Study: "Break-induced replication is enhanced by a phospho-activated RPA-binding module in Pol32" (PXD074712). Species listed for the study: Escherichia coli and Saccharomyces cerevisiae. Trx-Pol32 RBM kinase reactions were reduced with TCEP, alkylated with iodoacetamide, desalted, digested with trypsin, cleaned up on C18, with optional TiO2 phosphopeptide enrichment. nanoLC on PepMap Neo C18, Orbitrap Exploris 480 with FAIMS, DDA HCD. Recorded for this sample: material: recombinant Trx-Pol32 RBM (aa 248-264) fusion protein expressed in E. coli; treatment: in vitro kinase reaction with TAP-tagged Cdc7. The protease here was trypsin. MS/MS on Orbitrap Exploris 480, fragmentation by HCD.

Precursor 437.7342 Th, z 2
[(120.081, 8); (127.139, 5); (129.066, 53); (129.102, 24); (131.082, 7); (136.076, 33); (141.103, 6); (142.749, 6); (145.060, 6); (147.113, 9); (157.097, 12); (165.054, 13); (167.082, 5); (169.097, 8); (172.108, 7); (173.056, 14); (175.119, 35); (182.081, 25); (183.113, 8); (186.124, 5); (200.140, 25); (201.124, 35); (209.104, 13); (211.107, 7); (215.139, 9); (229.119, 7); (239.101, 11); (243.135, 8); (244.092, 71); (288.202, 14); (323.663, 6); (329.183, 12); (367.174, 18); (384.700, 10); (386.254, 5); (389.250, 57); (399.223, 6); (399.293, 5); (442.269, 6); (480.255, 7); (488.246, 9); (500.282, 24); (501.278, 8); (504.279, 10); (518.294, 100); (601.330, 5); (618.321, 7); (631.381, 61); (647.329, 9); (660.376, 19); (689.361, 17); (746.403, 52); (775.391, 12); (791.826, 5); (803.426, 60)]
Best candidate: AGDLETLR
Confidence: firm
Theoretical neutral mass: 873.4556 Da
Intensity explained: 59%
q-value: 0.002
Species: Escherichia coli
Measured neutral mass: 873.454 Da
Termini: one end was not made by the enzyme
Annotated peaks: b2 (129.066), internal-GD-CO (145.060), internal-GD (173.056), y1 (175.119), internal-DL-CO (201.124), internal-TL (215.139), internal-DL (229.119), internal-LE (243.135), b3 (244.092), y2 (288.202), y3 (389.250), y4-H2O (500.282), y4 (518.294), y5 (631.381), y6 (746.403), y7 (803.426)